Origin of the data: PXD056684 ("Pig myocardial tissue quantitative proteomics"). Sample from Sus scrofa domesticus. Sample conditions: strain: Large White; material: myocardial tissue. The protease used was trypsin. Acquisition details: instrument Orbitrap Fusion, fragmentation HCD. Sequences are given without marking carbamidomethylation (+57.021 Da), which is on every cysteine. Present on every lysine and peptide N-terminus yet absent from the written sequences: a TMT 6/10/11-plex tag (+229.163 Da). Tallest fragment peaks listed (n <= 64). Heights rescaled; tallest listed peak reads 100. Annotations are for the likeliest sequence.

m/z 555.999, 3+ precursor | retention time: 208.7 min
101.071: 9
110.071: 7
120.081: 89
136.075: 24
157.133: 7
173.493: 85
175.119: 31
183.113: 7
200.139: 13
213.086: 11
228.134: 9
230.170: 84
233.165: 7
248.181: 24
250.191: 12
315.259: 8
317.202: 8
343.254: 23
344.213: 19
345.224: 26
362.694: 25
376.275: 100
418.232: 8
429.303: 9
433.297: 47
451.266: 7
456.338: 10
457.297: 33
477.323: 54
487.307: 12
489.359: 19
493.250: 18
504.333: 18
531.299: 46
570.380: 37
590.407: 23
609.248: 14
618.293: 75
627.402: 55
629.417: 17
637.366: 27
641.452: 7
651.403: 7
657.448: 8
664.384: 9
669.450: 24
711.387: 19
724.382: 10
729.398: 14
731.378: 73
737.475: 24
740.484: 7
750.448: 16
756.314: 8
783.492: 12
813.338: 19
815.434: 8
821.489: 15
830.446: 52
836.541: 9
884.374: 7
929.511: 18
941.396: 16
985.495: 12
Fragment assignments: y1 +K 376.28 | y2 +T 477.32 | y3 +L 590.41 | y4 +F 737.48 | y5 +V 836.54 | b1 +S 317.20 | b4 +DAD 618.29 | b5 +L 731.38 | b6 +V 830.45 | b7 +V 929.51 | imm F 120.08 | intact tag 230.17
Suggested sequence: SDADLVVFLTK
Confidence: 99%
Modifications: only the fixed ones
Elemental formula: C71[13C]8H130N14[15N]2O22
Calculated mass: 1664.9755 Da
Matched intensity: 39%
Bonds covered: 8 of 10
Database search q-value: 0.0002
Precursor neutral mass: 1664.975 Da